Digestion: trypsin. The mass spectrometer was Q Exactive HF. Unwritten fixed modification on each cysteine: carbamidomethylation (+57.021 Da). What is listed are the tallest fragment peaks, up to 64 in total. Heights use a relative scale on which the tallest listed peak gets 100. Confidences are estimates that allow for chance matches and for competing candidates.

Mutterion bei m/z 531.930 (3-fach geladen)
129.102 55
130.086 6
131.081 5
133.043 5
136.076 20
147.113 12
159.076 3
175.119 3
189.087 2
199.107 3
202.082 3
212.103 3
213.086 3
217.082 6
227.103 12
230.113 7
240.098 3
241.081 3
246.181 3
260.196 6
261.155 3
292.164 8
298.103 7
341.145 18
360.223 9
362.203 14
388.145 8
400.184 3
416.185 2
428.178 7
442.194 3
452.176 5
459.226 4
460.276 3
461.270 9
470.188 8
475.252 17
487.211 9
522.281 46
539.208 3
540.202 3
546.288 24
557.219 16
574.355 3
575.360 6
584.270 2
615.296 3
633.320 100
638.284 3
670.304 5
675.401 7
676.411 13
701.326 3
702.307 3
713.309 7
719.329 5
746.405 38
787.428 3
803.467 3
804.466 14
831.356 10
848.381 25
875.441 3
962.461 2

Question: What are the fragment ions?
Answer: 147.113 (y1) | 246.181 (y2) | 360.223 (y3) | 475.252 (y4) | 546.288 (y5) | 633.320 (y6) | 746.405 (y7) | 875.441 (y8) | 962.461 (y9) | 292.164 (b2) | 719.329 (b6) | 848.381 (b7) | 129.102 (y1-H2O) | 130.086 (y1-NH3) | 701.326 (b6-H2O) | 702.307 (b6-NH3) | 831.356 (b7-NH3) | 416.185 (b7-NH3^2) | 131.081 (internal-SA-CO) | 159.076 (internal-SA) | 189.087 (internal-SE-CO) | 199.107 (internal-PE-CO) | 202.082 (internal-NS) | 217.082 (internal-SE) | 227.103 (internal-PE) | 341.145 (internal-PEN) | 388.145 (internal-SADN) | 400.184 (internal-ADNV) | 428.178 (internal-PENS) | 557.219 (internal-PENSE) | 670.304 (internal-PENSEI) | 136.076 (imm Y)

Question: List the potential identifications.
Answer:
1) YKPENSEISADNVK	99%
Likely interfering peptide: QEGATLVTGGK/2 at m/z 530.79, with 261.155 (y3) | 362.203 (y4) | 461.270 (y5) | 487.211 (b5) | 574.355 (y6) | 675.401 (y7)